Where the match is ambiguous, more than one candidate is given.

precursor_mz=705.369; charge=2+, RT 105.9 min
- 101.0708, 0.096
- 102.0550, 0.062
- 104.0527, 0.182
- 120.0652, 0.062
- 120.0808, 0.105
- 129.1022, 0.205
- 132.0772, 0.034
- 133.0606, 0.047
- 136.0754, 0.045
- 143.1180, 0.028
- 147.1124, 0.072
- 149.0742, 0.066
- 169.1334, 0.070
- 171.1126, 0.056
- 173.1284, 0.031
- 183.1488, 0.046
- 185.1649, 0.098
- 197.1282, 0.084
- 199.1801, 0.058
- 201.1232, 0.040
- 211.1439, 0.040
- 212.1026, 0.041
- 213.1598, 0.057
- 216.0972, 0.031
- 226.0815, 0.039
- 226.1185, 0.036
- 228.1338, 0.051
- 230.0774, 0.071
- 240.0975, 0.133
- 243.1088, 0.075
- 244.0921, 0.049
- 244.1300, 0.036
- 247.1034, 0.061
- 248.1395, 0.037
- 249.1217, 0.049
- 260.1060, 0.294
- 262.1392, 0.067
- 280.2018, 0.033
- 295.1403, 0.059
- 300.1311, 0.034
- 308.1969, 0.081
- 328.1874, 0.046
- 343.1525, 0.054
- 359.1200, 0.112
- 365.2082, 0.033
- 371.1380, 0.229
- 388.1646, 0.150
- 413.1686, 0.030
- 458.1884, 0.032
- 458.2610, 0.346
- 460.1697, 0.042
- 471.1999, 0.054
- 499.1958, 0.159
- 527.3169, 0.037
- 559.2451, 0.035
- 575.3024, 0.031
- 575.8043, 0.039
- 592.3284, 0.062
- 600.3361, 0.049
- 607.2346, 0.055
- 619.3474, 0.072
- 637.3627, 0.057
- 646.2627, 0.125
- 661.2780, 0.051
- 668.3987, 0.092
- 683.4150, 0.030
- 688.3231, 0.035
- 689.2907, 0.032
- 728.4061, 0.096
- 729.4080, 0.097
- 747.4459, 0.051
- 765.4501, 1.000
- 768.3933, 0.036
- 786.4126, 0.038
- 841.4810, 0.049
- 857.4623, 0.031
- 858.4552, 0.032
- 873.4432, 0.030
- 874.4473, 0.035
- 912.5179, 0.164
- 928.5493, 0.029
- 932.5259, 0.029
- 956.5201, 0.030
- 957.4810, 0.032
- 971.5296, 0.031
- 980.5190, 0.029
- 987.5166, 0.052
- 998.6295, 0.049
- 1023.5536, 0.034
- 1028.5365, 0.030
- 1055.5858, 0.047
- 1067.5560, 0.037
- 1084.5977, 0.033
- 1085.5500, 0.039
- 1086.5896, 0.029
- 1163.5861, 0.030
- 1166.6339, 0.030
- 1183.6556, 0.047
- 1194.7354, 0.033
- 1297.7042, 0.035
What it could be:
- TVDYIFQLPADK: 90%
Mods: none
Formula: C66H100N14O20
Calculated mass: 1408.7238 Da
Backbone bonds with an ion: 4 of 11
Protein: PepSY-associated TM helix domain-containing protein (K8V07_15880, A0A921I8T2)
Location: 53-64
Observed mass: 1408.723 Da
Residues the ladder does not order: T1-V2, D3-L8, P9-A10
Labelled peaks: 147.1124 = y1 | 262.1392 = y2 | 201.1232 = b2 | 980.5190 = b8 | 129.1022 = y1-H2O | 244.1300 = y2-H2O | 173.1284 = a2 | 101.0708 = immonium Q | 120.0808 = immonium F | 136.0754 = immonium Y

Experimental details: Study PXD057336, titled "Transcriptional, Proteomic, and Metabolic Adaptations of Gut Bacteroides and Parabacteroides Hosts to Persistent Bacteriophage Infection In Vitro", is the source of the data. The peptides result from digestion with trypsin. The spectra come from Orbitrap Exploris 480, and fragmentation was by HCD.